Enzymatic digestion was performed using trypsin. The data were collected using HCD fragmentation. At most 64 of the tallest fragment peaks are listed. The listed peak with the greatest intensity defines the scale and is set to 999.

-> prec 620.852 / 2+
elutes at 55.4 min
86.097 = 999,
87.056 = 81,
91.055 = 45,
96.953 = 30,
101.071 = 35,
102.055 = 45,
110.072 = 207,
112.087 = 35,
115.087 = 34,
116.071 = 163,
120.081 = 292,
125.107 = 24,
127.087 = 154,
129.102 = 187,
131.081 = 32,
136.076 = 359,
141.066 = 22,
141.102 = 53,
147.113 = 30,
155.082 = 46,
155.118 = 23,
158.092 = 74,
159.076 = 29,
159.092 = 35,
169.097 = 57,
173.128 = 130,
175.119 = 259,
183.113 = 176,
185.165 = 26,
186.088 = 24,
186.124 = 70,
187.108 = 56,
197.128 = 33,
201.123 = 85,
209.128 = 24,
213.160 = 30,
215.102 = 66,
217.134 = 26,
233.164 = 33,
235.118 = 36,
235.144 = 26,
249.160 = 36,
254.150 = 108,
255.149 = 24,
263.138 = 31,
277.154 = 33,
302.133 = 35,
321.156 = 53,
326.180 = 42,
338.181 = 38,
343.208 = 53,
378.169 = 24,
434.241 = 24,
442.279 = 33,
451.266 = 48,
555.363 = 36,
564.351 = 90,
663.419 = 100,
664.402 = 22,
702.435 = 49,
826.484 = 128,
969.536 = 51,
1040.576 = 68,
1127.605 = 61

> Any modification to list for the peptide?
Yes, it bears methylation on E4.

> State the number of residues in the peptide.
The peptide is 10 residues long.

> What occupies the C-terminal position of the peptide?
Arginine [R].

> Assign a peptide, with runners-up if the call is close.
- LSAE(me)YVLLYR	strong, 90%

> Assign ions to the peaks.
Imm-L/I at 86.097; Imm-R-NH3 at 112.087; int. SA-CO at 131.081; Imm-Y at 136.076; int. SA-H2O at 141.066; y1-NH3 at 158.092; int. SA at 159.076; a2 at 173.128; y1 at 175.119; b2-H2O at 183.113; int. VL-CO at 185.165; int. AE(me)-CO at 187.108; b2 at 201.123; int. VL at 213.160; int. AE(me) at 215.102; int. YV-CO at 235.144; int. LY-CO at 249.160; b3-H2O at 254.150; int. YV at 263.138; int. LY at 277.154; int. SAE(me) at 302.133; y2-NH3 at 321.156; y2 at 338.181; int. AE(me)Y at 378.169; y3-NH3 at 434.241; y3 at 451.266; y4 at 564.351; y5 at 663.419; y6 at 826.484; y7 at 969.536; y8 at 1040.576; y9 at 1127.605